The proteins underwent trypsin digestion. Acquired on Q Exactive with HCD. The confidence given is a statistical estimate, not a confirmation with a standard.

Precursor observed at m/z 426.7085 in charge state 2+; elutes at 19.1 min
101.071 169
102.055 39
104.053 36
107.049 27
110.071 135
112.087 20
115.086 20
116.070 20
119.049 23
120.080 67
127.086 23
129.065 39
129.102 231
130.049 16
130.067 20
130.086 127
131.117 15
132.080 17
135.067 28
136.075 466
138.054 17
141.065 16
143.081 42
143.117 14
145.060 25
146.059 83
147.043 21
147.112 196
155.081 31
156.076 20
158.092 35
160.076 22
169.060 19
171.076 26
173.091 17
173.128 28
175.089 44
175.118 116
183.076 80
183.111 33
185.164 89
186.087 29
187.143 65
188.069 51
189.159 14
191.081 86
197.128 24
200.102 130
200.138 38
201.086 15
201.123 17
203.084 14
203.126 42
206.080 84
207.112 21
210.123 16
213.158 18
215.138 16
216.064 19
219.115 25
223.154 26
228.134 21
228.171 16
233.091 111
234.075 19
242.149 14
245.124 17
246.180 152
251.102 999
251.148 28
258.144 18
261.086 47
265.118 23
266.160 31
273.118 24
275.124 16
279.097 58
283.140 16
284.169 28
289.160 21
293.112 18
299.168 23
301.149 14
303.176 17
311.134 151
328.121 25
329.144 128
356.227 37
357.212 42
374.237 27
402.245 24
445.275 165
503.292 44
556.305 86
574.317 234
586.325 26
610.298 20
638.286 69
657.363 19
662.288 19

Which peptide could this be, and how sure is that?
DYEAQVK
Reliability: 0.98

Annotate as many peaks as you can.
{"101.07": "immonium Q", "102.06": "immonium E", "129.10": "y1-H2O", "130.09": "y1-NH3", "136.08": "immonium Y", "147.11": "y1", "173.09": "int. EA-CO", "183.08": "int. EA-H2O", "200.10": "int. AQ", "200.14": "int. QV-CO", "201.09": "int. EA", "228.13": "int. QV", "228.17": "y2-H2O", "246.18": "y2", "251.10": "a2", "261.09": "b2-H2O", "265.12": "int. YE-CO", "279.10": "b2", "293.11": "int. YE", "299.17": "int. AQV", "311.13": "int. EAQ-H2O", "329.14": "int. EAQ", "356.23": "y3-H2O", "357.21": "y3-NH3", "374.24": "y3", "445.28": "y4", "556.31": "y5-H2O", "574.32": "y5"}